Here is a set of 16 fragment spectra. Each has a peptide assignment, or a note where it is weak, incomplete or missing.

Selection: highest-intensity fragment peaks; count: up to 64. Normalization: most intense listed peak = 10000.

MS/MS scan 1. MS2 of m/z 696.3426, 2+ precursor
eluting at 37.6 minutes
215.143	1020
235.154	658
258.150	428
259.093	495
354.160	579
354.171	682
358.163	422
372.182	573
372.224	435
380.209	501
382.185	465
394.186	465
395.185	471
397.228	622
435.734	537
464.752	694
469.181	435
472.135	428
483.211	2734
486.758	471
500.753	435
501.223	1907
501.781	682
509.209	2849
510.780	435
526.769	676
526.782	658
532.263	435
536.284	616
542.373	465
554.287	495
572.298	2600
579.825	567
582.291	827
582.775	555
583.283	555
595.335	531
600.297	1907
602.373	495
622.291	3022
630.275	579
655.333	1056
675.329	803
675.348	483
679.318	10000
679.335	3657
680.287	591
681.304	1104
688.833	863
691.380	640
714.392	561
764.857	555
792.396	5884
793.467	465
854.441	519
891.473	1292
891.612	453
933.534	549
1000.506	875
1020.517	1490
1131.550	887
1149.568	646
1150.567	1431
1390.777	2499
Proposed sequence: EIEEVIGLDC(+57.02)SK
P(correct): 99%
What each peak is: y4+ 509.209, y5+ 622.291, y6+ 679.318, y7+ 792.396, y8+ 891.473, y9+ 1020.517, y10+ 1149.568, b3+ 372.182, b4+ 501.223, b5+ 600.297, y10-H2O+ 1131.550, b3-H2O+ 354.171, b4-H2O+ 483.211, a2+ 215.143, a5+ 572.298, EEV internal 358.163

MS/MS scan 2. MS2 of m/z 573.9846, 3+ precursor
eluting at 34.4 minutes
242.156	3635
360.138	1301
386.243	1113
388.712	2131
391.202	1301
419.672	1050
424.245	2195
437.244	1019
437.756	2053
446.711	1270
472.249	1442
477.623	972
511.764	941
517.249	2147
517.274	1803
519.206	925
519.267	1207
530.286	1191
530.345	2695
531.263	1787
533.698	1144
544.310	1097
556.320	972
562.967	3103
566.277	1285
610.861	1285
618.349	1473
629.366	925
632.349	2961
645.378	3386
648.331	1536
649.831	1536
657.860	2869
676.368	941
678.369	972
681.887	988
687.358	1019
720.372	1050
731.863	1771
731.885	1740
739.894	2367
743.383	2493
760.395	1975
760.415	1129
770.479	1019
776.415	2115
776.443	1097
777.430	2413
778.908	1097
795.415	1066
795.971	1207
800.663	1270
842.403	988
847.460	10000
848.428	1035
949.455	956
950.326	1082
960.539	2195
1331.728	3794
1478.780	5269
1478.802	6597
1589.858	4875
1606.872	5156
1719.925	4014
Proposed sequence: LQFDKQLAMDNIRK
P(correct): 90%
What each peak is: y4+ 530.345, y5+ 645.378, y6+ 776.415, y6++ 388.712, y7+ 847.460, y8+ 960.539, y11+ 1331.728, y12+ 1478.780, y12++ 739.894, y13+ 1606.872, b2+ 242.156, b5+ 632.349, b6+ 760.395, b7++ 437.244, y8-NH3++ 472.249, y11-NH3++ 657.860, y13-NH3++ 795.415, b6-NH3+ 743.383, b13-NH3++ 778.908, FDK internal 391.202

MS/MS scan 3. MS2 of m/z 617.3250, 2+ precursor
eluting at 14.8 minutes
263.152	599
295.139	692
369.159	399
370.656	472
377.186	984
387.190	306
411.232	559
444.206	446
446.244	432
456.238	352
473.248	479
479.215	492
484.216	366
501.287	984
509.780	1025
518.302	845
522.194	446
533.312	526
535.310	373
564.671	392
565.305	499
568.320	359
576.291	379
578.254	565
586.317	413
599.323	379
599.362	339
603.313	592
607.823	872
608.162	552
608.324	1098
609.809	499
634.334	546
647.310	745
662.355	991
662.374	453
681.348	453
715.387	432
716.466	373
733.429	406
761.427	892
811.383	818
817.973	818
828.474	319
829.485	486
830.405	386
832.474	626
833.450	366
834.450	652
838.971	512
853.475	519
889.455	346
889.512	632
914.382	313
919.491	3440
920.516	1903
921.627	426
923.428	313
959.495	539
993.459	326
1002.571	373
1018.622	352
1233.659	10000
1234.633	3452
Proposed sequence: SGAVSAVEKETR
P(correct): 90%
What each peak is: y4+ 533.312, y5+ 662.355, y6+ 761.427, y7+ 832.474, y8+ 919.491, y9++ 509.780, b6+ 473.248, y11-NH3++ 565.305, parent-H2O++ 608.324, parent+ 1233.659

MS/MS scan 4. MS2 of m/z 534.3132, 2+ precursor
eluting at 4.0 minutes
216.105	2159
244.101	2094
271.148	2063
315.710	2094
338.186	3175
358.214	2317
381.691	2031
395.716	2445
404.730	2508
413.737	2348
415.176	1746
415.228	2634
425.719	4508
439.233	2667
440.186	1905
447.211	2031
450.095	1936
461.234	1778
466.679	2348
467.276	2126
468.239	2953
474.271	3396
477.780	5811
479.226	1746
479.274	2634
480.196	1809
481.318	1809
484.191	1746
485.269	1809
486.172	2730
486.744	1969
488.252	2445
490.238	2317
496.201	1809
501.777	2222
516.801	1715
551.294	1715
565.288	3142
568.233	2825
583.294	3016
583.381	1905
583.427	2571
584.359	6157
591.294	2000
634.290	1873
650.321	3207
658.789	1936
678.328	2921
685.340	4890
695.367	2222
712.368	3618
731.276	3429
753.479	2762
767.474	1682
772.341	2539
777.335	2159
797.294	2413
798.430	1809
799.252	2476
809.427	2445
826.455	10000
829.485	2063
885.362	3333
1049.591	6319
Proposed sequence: IKNEPKNPK
P(correct): 90%
What each peak is: y3+ 358.214, y7+ 826.455, y8++ 477.780, b4+ 485.269, y6-NH3+ 695.367, y7-NH3+ 809.427, b4-NH3+ 468.239, b5-NH3+ 565.288

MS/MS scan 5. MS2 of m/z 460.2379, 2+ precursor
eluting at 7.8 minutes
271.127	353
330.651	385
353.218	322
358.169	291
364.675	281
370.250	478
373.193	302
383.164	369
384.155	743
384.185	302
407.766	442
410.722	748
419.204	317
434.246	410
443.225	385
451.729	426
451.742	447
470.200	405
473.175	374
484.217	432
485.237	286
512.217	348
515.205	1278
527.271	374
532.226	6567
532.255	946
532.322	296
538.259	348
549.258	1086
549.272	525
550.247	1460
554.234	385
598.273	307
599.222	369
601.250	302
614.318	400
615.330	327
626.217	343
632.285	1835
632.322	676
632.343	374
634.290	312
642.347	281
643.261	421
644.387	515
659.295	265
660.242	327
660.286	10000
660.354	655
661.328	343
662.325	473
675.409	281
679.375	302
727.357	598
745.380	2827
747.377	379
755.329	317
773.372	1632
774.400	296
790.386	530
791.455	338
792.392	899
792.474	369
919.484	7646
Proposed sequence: MREDQIK
P(correct): 85%
Not ruled out: other (confidence 15%)
What each peak is: y5+ 632.322, b4+ 532.226, b5+ 660.286, b6+ 773.372, y5-H2O+ 614.318, b2-NH3+ 271.127, b5-NH3+ 643.261, a5+ 632.285, parent-NH3++ 451.729

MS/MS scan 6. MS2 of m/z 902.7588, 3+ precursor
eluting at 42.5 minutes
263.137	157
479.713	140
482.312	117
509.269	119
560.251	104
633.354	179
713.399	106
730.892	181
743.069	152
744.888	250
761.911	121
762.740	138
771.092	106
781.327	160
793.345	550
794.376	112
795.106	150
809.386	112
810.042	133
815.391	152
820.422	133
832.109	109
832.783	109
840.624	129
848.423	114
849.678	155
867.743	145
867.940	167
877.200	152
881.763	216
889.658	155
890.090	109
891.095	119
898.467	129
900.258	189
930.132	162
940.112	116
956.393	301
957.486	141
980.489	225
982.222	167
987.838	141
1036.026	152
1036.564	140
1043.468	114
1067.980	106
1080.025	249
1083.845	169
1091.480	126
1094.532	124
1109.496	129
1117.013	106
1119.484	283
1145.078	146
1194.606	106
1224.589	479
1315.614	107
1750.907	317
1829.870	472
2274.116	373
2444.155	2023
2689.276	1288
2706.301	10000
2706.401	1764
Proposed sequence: YVGNSDLQLERVNVYYNEASC(+57.02)GR
P(correct): 90%
What each peak is: y7+ 793.345, y8+ 956.393, y9+ 1119.484, y13++ 794.376, y15+ 1829.870, y17++ 1036.026, y21+ 2444.155, y21+++ 815.391, b2+ 263.137, b13++ 744.888, b15+ 1750.907, b16++ 957.486

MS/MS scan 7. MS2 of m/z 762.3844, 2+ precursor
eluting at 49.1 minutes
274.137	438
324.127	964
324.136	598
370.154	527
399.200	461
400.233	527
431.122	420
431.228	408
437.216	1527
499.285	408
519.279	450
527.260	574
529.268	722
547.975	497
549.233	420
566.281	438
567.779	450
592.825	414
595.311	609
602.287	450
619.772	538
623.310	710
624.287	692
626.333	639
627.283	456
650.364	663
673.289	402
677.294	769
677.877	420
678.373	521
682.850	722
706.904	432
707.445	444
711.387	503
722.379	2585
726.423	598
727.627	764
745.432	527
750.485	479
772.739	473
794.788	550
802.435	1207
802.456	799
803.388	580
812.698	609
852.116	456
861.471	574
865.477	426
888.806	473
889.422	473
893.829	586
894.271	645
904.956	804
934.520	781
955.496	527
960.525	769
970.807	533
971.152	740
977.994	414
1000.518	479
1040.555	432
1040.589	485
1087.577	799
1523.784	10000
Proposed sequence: HADLWVPWSGVEK
P(correct): 90%
What each peak is: y5+ 519.279, y9+ 1087.577, b3+ 324.127, b4+ 437.216, b10-H2O++ 566.281

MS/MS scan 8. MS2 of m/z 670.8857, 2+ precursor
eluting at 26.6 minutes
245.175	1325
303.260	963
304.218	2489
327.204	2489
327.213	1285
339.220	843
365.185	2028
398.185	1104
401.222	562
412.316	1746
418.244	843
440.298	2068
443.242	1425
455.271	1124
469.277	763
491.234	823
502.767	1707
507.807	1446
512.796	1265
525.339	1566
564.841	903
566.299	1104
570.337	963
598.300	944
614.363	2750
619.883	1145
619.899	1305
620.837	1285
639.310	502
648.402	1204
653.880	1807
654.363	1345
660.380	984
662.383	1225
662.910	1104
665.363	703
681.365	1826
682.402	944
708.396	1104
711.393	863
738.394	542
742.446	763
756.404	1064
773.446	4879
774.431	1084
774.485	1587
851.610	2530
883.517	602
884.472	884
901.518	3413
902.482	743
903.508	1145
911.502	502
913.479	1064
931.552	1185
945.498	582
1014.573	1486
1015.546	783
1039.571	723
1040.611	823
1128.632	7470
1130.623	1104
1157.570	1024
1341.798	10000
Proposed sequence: LVNLQNQIDKR
P(correct): 85%
Not ruled out: other (confidence 15%)
What each peak is: y3+ 418.244, y8+ 1014.573, y9+ 1128.632, b3+ 327.204, y3-NH3+ 401.222, y6-NH3+ 756.404, y7-NH3+ 884.472, b6-NH3+ 665.363, parent-NH3++ 662.383

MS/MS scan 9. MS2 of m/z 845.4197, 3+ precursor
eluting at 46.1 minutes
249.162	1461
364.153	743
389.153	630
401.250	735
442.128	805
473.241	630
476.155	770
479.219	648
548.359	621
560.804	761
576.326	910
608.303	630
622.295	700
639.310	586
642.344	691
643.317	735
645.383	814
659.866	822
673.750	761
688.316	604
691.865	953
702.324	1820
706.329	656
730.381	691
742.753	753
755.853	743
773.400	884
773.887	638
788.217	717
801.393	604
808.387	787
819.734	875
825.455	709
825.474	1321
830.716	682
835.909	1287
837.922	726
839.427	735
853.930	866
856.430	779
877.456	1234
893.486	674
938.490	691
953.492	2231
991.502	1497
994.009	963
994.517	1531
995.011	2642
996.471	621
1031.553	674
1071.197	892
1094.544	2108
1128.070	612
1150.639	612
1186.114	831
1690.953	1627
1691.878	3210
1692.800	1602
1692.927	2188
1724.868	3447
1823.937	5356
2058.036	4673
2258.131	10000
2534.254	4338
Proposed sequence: YLAEAYVQAMQFNKAEELC(+57.02)KK
P(correct): 90%
What each peak is: y7+ 877.456, y14+ 1724.868, y15+ 1823.937, y16++ 994.009, y17+ 2058.036, y19+ 2258.131, y20++ 1186.114, y14-H2O++ 853.930, b9-H2O+ 991.502, b15-NH3++ 856.430, a2+ 249.162, parent-H2O+++ 839.427, EAY internal 364.153, y16++ iso1 994.517, y16++ iso2 995.011

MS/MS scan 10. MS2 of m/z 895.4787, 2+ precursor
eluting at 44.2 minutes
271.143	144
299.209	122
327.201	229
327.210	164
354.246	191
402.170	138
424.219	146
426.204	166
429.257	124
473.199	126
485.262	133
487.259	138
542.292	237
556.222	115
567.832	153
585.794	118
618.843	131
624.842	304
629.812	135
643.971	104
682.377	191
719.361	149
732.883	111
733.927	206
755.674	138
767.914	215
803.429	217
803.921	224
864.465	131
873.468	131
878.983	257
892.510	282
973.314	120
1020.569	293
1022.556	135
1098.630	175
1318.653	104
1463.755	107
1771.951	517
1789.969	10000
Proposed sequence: ALAATGGDLEKAQEFLR
P(correct): 60%
Not ruled out: other (confidence 40%)
What each peak is: y10++ 624.842, y13+ 1463.755, y15++ 803.429, b4+ 327.201, b7+ 542.292, a4+ 299.209

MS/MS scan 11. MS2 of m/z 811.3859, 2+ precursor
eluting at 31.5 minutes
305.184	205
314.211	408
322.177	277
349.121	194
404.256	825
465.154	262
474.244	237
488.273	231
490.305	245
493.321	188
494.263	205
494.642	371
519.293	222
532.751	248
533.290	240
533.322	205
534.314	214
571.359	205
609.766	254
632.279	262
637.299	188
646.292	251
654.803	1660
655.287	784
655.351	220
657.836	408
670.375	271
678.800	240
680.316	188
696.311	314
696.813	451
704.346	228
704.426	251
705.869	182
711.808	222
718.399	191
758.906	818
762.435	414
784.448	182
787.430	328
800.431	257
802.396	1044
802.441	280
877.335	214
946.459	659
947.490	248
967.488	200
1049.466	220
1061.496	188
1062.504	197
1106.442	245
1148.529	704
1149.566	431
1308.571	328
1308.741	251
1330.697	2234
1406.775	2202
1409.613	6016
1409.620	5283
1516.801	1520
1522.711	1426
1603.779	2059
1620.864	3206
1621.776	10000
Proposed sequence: VLTC(+57.02)SDFEHEVASK
P(correct): 99%
What each peak is: y3+ 305.184, y4+ 404.256, y5+ 533.290, y8+ 946.459, y9+ 1061.496, y10+ 1148.529, y11+ 1308.571, y12+ 1409.613, y13+ 1522.711, b3+ 314.211, b4+ 474.244, b10++ 609.766, y12-H2O++ 696.311, parent-H2O++ 802.396, parent+ 1621.776, TC(+57.02)S internal 349.121, y12-H2O++ iso1 696.813, y9+ iso1 1062.504

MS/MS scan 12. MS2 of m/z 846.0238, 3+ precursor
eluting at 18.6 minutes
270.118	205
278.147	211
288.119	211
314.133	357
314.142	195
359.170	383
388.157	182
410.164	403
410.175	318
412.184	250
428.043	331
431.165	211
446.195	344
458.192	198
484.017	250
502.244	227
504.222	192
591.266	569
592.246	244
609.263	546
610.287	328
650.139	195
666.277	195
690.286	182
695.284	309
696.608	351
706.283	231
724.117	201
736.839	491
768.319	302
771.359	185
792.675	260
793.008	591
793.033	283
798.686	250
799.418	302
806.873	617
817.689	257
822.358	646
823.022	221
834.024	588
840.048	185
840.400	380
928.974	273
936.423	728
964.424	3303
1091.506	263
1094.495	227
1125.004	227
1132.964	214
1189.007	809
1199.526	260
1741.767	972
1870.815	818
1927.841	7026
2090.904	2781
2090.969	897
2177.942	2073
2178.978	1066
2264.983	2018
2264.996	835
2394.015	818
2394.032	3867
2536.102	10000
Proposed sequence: AAESSYGEEAASDHQYGEVNHER
P(correct): 90%
What each peak is: y7+ 840.400, y8++ 502.244, y13++ 771.359, y14++ 806.873, y15+ 1741.767, y16+ 1870.815, y17+ 1927.841, y17++ 964.424, y18+ 2090.904, y19+ 2177.942, y20+ 2264.983, y20++ 1132.964, y21+ 2394.015, y22+++ 822.358, b5+ 446.195, b6+ 609.263, b7+ 666.277, y7-NH3++ 412.184, y21-NH3++ 1189.007, parent-H2O+++ 840.048, parent+ 2536.102

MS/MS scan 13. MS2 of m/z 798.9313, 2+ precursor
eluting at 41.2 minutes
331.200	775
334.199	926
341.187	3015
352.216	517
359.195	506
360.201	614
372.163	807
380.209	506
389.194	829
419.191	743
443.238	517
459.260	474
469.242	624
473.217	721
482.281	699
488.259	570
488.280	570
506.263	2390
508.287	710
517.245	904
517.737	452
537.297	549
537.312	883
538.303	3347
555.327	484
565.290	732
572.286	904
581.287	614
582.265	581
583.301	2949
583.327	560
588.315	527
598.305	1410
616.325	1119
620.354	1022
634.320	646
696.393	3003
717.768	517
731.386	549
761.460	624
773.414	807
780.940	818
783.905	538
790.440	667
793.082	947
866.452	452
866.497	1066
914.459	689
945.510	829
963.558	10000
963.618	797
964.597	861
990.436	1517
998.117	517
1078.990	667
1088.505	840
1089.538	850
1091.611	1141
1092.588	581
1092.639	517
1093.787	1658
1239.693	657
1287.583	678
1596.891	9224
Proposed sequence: GTTVFQPGLLAEAHR
P(correct): 90%
What each peak is: y5+ 583.301, y6+ 696.393, y8+ 866.497, y9+ 963.558, y9++ 482.281, y10+ 1091.611, b4+ 359.195, b5+ 506.263, b6+ 634.320, b7+ 731.386, y5-H2O+ 565.290, y9-H2O+ 945.510, y10-H2O++ 537.297, b4-H2O+ 341.187, b5-H2O+ 488.259, b6-H2O+ 616.325, a4+ 331.200, parent-NH3++ 790.440

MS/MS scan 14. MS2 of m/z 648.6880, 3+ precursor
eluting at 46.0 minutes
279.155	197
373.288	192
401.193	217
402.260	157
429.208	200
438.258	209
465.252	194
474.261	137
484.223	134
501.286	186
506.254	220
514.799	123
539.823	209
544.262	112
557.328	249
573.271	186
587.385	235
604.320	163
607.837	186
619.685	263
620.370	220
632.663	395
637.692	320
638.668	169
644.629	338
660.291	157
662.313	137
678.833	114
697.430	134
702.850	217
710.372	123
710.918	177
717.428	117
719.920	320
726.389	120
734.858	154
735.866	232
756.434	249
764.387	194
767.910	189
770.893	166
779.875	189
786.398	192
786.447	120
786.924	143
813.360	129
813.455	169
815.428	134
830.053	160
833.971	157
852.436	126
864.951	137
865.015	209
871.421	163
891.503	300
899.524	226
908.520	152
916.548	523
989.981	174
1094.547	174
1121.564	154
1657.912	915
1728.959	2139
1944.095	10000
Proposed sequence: SKAEEDRIVLSEVDILK
P(correct): 90%
What each peak is: y3+ 373.288, y5+ 587.385, y8+ 916.548, y14+ 1657.912, y15+ 1728.959, b6+ 660.291, b8++ 465.252, b14++ 786.398, y7-NH3+ 786.447, y8-NH3+ 899.524, y13-NH3++ 756.434, parent+ 1944.095

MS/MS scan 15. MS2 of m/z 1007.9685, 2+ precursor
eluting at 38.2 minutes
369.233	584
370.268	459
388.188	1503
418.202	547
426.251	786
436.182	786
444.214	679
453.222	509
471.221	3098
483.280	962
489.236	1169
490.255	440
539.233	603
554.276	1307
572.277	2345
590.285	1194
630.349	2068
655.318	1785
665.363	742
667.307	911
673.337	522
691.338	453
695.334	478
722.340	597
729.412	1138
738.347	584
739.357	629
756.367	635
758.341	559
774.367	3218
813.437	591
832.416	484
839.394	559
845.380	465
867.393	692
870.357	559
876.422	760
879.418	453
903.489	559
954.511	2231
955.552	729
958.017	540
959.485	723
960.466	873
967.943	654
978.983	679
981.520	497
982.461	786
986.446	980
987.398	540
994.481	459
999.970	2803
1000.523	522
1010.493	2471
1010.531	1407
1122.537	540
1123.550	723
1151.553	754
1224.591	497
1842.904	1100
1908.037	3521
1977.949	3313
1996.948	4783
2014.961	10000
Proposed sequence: TANTTTTTTYDDVFGGPPR
P(correct): 90%
What each peak is: y3+ 369.233, y4+ 426.251, y6+ 630.349, y7+ 729.412, y10+ 1122.537, b4+ 388.188, b5+ 489.236, b6+ 590.285, b7+ 691.338, b5-H2O+ 471.221, b6-H2O+ 572.277, b8-H2O+ 774.367, parent+ 2014.961, y10+ iso1 1123.550

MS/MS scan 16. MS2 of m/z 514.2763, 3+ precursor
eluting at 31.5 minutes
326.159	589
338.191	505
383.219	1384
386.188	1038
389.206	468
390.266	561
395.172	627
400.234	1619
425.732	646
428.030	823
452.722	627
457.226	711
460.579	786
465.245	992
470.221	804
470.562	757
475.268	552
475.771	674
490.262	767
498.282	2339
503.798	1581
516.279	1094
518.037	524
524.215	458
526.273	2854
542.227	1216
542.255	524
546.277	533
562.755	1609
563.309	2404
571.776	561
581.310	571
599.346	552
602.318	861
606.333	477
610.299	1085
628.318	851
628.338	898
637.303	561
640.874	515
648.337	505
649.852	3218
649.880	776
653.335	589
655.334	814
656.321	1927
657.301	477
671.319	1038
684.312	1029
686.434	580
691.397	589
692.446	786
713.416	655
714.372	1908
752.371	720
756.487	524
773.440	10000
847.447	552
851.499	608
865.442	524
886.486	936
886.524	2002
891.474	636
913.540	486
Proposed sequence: LESTSHLPIYPQR
P(correct): 99%
What each peak is: y3+ 400.234, y6+ 773.440, y7+ 886.524, y10++ 606.333, y11++ 649.852, y12++ 714.372, b8+ 865.442, y4-NH3+ 546.277, b6-H2O+ 637.303, b8-H2O+ 847.447

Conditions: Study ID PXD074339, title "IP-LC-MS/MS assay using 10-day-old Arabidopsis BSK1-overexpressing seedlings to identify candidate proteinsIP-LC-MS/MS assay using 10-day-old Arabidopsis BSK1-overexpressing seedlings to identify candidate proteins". Origin (species): Arabidopsis thaliana. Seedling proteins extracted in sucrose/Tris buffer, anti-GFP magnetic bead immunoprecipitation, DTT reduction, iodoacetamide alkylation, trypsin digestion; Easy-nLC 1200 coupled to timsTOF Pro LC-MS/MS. The digestion used trypsin. Instrument: timsTOF Pro (fragmentation by CID).